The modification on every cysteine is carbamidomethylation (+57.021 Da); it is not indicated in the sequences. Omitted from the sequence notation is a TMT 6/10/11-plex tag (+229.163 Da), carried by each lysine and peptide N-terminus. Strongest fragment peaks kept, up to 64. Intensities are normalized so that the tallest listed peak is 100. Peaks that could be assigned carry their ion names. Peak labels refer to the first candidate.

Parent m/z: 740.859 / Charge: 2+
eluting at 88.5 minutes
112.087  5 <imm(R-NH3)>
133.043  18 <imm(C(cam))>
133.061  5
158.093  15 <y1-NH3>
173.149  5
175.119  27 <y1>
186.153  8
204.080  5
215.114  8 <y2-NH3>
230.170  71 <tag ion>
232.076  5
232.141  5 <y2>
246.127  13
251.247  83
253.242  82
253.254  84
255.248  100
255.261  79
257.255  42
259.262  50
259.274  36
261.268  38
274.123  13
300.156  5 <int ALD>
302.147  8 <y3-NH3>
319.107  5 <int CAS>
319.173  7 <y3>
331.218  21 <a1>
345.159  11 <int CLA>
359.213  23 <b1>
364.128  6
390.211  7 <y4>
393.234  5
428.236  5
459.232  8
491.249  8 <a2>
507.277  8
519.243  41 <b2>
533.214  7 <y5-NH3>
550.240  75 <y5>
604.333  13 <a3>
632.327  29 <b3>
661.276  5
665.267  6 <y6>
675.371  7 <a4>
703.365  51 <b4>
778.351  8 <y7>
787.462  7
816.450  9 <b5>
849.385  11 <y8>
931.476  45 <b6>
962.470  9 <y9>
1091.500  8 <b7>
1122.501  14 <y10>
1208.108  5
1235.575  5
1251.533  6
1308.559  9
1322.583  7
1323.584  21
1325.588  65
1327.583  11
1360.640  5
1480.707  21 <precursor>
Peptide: ECLALDCASGR 0.99
Modifications: only the fixed ones
Elemental formula: C56[13C]4H102N17[15N]O21S2
Calculated monoisotopic mass: 1479.7013 Da
Explained intensity: 42%
Bonds covered: 10 of 10
Source protein: C-type lectin domain-containing protein (MGAL_10B036601, A0A8B6CIV9)
Neutral mass: 1479.703 Da
Residues whose order the peaks leave open: none

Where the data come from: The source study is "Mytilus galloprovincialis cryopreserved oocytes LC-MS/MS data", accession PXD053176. The analysed material came from Mytilus galloprovincialis. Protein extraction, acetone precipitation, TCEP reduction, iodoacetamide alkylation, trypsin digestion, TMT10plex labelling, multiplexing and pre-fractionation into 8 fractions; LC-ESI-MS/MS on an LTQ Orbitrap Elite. Sample conditions: material: oocytes; multiplexed conditions: seawater control, DMSO 1.5 M, ethylene glycol 1.5 M, each cryoprotectant with flash freezing or monitored slow freezing; fraction: 2. Proteolysis was carried out with trypsin. The data come from LTQ Orbitrap Elite.